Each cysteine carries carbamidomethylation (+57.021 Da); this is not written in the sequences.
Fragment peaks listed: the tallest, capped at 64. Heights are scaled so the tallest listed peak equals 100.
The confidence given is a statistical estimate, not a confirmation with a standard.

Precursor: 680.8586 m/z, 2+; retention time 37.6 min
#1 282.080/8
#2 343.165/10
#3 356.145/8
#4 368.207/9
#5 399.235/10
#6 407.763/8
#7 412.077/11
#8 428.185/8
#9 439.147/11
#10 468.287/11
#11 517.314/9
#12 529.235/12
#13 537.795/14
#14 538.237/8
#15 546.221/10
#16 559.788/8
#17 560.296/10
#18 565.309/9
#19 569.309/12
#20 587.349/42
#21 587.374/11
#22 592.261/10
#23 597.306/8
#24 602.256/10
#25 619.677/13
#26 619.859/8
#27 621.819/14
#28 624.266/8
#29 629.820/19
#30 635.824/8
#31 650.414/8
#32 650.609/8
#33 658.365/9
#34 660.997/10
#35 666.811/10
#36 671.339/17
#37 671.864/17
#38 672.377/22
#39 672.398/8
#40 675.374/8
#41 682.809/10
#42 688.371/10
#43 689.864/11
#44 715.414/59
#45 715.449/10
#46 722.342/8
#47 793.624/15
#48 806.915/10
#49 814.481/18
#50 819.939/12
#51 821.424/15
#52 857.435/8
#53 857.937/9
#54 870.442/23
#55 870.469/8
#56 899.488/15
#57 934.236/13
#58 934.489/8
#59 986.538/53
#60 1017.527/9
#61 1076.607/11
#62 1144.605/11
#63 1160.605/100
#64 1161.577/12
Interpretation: SLSSGDVQALVER
Probability correct: 90%
Monoisotopic mass: 1359.6994 Da
Error: +2.4 ppm
Share of listed intensity explained: 35%
Bond coverage: 5 of 12
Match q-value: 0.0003
Stretches of unproven order: S1-L2, G5-D6, A9-R13
Assigned peaks:
- internal-DVQ, 343.165
- y7-NH3++, 399.235
- b6-H2O, 529.235
- y5, 587.349
- precursor-H2O++, 671.864
- y6, 715.414
- y7, 814.481
- y9, 986.538
- y11, 1160.605

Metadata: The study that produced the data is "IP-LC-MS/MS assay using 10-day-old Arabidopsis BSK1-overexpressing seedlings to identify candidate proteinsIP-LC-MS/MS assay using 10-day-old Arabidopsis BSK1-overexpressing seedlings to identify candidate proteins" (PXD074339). The biological material was derived from Arabidopsis thaliana. Sample conditions: material: seedlings; time: 10 days; extract: anti-GFP immunoprecipitation. Enzyme: trypsin. Spectra were acquired by CID fragmentation; the instrument was timsTOF Pro.